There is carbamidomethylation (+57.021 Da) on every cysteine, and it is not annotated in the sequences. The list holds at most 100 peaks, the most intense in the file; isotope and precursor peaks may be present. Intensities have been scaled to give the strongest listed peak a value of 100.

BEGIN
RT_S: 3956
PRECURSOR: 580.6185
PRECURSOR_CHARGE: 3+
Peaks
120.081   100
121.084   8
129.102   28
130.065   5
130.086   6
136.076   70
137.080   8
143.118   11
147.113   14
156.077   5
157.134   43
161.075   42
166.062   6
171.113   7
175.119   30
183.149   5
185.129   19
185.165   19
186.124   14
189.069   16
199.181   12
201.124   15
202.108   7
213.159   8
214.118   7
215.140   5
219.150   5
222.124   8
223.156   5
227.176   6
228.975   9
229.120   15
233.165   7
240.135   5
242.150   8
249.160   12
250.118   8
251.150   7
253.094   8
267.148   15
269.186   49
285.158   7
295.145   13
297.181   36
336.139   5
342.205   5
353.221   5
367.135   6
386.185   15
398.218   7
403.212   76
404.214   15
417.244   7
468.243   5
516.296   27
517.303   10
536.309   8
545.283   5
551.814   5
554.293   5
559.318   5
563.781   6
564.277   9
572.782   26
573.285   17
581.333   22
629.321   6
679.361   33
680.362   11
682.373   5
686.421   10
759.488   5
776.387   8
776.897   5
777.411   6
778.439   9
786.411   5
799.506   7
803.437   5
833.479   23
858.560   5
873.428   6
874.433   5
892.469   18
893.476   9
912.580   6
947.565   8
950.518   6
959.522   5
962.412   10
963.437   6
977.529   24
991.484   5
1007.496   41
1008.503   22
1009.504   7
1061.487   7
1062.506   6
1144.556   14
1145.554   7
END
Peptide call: GMFFIHDNVYIPMR [0.99]
Mods: none
Error: +0.8 ppm
Share of listed intensity explained: 55%
Measured neutral mass: 1738.834 Da
Order taken from the database: G1-M2, P12-M13
What each peak is:
imm(F) 120.081
imm(F) isotope 121.084
imm(Y) 136.076
imm(Y) isotope 137.080
a2 161.075
y1 175.119
int. NV-CO 186.124
b2 189.069
y3++ 202.108
int. NV 214.118
int. IH-CO 223.156
int. IH 251.150
int. HD 253.094
int. FF-CO 267.148
int. FF 295.145
b3 336.139
int. HDN 367.135
y3-NH3 386.185
int. FIH 398.218
y3 403.212
y3 isotope 404.214
y4 516.296
y4 isotope 517.303
int. FFIH 545.283
y9-H2O++ 563.781
y9++ 572.782
y9++ isotope 573.285
y10++ 629.321
y5 679.361
y5 isotope 680.362
y12++ 776.387
y7 892.469
y7 isotope 893.476
b8 962.412
y8 1007.496
y8 isotope 1008.503
y8 2nd isotope 1009.504
b9 1061.487
y9 1144.556
y9 isotope 1145.554

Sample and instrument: The sample: organism: Metallosphaera javensis and Candidatus Micrarchaeota ARM-1; material: whole cells; treatment: co-culture with symbiont ARM-1. The protease here was trypsin. Spectra were acquired by HCD fragmentation; the instrument was Orbitrap Exploris 480.